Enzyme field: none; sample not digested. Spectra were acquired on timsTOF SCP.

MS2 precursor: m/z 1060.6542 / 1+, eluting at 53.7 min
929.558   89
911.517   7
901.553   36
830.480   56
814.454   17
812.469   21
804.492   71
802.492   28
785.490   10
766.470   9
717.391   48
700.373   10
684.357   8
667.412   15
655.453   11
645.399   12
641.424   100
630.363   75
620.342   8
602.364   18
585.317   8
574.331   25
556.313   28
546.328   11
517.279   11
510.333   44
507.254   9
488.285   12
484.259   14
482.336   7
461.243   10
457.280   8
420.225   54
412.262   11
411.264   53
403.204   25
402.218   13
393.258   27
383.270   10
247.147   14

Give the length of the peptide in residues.
It contains 9 residues.

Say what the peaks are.
y6: 641.42
y7: 804.49
b3: 420.23
b4: 517.28
b5: 630.36
b6: 717.39
b7: 830.48
b8: 929.56
b6-NH3: 700.37
b7-H2O: 812.47
a5: 602.36
a7: 802.49
a8: 901.55
internal-PISL: 411.26
internal-YPIS: 461.24
internal-PISLV: 510.33
internal-PISL isotope: 412.26

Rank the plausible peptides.
KQYPISLVL (confident, 99%)

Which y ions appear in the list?
y6 and y7.

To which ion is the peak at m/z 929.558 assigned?
Peak m/z 929.558 -> b8: the first 8 residues (KQYPISLV), charge 1+.